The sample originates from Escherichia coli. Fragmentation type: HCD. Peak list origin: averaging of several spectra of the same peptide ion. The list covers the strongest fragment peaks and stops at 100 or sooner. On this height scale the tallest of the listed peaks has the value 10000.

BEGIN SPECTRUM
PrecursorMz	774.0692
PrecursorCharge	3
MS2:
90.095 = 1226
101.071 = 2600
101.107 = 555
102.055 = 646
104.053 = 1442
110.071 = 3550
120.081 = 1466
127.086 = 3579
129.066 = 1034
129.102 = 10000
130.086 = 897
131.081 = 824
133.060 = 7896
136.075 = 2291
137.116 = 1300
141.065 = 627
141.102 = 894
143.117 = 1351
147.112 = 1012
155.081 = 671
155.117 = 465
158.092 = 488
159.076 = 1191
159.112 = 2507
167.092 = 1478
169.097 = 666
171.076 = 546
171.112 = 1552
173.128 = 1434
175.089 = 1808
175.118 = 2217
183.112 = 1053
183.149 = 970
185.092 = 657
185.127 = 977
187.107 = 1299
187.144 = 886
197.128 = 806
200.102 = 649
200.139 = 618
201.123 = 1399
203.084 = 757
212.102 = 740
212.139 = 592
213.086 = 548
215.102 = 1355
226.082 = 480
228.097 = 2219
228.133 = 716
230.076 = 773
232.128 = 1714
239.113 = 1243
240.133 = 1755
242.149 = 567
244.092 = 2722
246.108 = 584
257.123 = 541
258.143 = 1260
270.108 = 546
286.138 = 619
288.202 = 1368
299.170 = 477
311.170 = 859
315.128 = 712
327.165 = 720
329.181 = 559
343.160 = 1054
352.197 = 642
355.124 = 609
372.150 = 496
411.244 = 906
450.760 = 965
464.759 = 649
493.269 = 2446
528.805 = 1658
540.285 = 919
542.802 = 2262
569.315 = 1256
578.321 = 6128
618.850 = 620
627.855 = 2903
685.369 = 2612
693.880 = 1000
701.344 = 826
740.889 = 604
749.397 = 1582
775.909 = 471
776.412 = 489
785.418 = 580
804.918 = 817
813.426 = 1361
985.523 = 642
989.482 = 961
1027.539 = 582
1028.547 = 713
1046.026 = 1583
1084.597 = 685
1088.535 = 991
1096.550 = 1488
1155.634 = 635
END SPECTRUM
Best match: KTLYSSERPSFIELEEHVR
Posterior probability: 90%
PTMs: none | Elemental formula: C103H162N28O33 | Explained intensity: 13%
Assignments: 101.107 is a1+ | 102.055 is Imm-E | 110.071 is Imm-H | 120.081 is Imm-F | 136.075 is Imm-Y | 158.092 is y1-NH3+ | 175.118 is y1+ | 212.139 is b2-H2O+ | 411.244 is y3+ | 540.285 is y4+ | 989.482 is y16++ | 1046.026 is y17++ | 1096.550 is y18++